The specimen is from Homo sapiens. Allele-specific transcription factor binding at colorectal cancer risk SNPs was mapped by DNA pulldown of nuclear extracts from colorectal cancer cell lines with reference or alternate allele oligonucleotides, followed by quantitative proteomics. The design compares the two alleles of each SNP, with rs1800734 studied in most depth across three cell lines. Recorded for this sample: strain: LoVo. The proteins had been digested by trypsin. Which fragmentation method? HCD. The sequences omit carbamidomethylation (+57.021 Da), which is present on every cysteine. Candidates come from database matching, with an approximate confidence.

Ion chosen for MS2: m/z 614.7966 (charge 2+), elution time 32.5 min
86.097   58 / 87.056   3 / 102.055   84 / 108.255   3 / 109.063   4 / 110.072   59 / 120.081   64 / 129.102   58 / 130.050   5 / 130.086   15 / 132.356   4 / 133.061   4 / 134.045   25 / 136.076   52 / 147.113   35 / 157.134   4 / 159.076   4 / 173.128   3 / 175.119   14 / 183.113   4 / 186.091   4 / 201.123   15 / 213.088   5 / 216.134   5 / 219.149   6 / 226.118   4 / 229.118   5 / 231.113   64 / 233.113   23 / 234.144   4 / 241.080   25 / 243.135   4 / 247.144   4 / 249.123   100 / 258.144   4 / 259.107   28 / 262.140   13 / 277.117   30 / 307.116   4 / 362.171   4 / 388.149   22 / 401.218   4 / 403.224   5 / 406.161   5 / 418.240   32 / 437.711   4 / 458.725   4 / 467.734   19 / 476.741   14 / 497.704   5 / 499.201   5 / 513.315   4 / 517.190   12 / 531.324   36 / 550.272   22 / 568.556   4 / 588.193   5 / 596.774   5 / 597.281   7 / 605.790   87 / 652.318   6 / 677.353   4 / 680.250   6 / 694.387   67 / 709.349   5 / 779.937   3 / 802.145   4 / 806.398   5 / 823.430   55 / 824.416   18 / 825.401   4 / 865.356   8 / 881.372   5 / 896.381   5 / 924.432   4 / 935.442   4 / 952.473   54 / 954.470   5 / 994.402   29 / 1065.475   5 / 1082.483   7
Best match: EFEEYIRDK
Conf.: 0.99
Other contenders: none
Formula: C55H81N13O19; Theoretical neutral mass: 1227.5772 Da; Precursor error: +1.2 ppm; Backbone bonds with an ion: 8 of 8; Protein: Transcription elongation regulator 1 (TCERG1, O14776); Protein's organism: Homo sapiens; Precursor neutral mass: 1227.579 Da; Residues whose order the peaks leave open: none
Fragment ions: 86.097 (immonium L/I) | 102.055 (a1) | 120.081 (immonium F) | 129.102 (y1-H2O) | 130.086 (y1-NH3) | 136.076 (immonium Y) | 147.113 (y1) | 249.123 (a2) | 259.107 (b2-H2O) | 262.140 (y2) | 277.117 (b2) | 388.149 (b3-H2O) | 401.218 (y3-NH3) | 406.161 (b3) | 418.240 (y3) | 467.734 (y7-H2O++) | 476.741 (y7++) | 513.315 (y4-H2O) | 517.190 (b4-H2O) | 531.324 (y4) | 550.272 (y8++) | 605.790 (parent-H2O++) | 680.250 (b5-H2O) | 694.387 (y5) | 806.398 (y6-NH3) | 823.430 (y6) | 935.442 (y7-NH3) | 952.473 (y7) | 1082.483 (b8)